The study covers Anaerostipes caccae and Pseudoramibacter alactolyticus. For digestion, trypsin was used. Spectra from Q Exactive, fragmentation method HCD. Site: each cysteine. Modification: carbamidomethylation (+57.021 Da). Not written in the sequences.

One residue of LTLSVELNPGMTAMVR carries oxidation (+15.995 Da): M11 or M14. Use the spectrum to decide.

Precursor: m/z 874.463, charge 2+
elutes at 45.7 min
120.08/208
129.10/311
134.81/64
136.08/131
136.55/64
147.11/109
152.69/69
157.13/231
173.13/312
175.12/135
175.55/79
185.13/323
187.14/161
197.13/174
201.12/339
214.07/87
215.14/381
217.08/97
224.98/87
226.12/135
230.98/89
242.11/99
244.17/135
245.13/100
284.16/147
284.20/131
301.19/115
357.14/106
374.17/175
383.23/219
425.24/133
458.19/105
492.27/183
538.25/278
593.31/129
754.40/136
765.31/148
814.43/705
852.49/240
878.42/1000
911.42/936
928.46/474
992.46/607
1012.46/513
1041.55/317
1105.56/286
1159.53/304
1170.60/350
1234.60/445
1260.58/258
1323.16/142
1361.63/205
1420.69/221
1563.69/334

The modified site is M14, giving LTLSVELNPGMTAM[Oxidation]VR. y4 at 492.27 and y5 at 593.31 will fit M14 but will not fit M11.

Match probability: 98%
Annotated peaks: 175.12 y1, 187.14 a2, 197.13 b2-18, 215.14 b2, 492.27 y4, 593.31 y5, 814.43 y8-64, 852.49 b8-18, 878.42 y8, 992.46 y9, 1041.55 y10-64, 1105.56 y10, 1170.60 y11-64, 1234.60 y11, 1420.69 y13
Likely also present: IASDTTFTPFEFEDK (2+), giving 147.11 y1, 185.13 b2, 538.25 y4, 911.42 y7, 1012.46 y8, 1159.53 y9, 1260.58 y10, 1361.63 y11, 1563.69 y13